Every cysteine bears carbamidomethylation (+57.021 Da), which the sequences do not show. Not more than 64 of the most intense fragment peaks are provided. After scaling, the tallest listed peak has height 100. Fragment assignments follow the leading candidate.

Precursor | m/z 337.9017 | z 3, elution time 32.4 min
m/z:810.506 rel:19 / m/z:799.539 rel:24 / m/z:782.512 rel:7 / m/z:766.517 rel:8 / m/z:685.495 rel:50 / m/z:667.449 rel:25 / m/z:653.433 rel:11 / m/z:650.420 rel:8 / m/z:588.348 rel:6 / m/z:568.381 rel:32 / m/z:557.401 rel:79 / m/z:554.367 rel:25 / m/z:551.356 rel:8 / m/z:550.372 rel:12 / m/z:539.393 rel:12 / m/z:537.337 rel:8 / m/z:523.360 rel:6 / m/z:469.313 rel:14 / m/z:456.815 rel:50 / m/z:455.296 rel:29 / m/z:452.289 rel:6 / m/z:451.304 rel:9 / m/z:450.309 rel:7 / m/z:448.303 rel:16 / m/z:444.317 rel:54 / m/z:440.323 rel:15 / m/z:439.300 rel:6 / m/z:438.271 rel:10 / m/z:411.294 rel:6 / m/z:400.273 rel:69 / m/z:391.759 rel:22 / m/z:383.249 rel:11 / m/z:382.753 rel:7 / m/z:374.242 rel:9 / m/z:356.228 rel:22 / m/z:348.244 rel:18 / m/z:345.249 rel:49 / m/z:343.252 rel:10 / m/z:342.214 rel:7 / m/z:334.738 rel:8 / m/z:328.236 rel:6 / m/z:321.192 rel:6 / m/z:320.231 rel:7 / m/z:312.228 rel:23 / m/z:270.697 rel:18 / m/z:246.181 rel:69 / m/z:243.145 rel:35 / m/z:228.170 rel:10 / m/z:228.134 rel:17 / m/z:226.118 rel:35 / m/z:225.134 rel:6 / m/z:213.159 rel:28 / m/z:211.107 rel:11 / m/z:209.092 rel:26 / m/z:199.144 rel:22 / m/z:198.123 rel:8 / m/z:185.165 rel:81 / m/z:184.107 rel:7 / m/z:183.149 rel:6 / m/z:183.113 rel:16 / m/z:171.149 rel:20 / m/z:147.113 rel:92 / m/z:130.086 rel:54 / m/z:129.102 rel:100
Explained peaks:
y1-H2O	129.102
y1	147.113
a2	185.165
y5	557.401
y2	246.181
y7++	400.273
y1-NH3	130.086
y4	444.317
y8++	456.815
y6	685.495
y3	345.249
int. NK	243.145
b5	568.381
b4	455.296
b2	213.159
b6	667.449
y7	799.539
int. LVV	312.228
int. VV	199.144
y7-NH3++	391.759
int. LNK	356.228
int. VV-CO	171.149
int. LN	228.134
y8-NH3++	448.303
int. KLVV	440.323
int. LNKL	469.313
b5-H2O	550.372
y6++	343.252
y2-H2O	228.170
b4-NH3	438.271
y6-NH3++	334.738
b6-NH3	650.420
b7	766.517
b5-NH3	551.356
y7-NH3	782.512
int. LVVV	411.294
Match: VLNKLVVVK
Probability: 99%
Other candidates: none found
Calculated monoisotopic mass: 1010.6852 Da
Precursor error: -1.9 ppm
Share of listed intensity explained: 79%
Backbone bonds with an ion: 8 of 8
Organism: Homo sapiens

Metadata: Organism: Homo sapiens. The fragments were produced by HCD.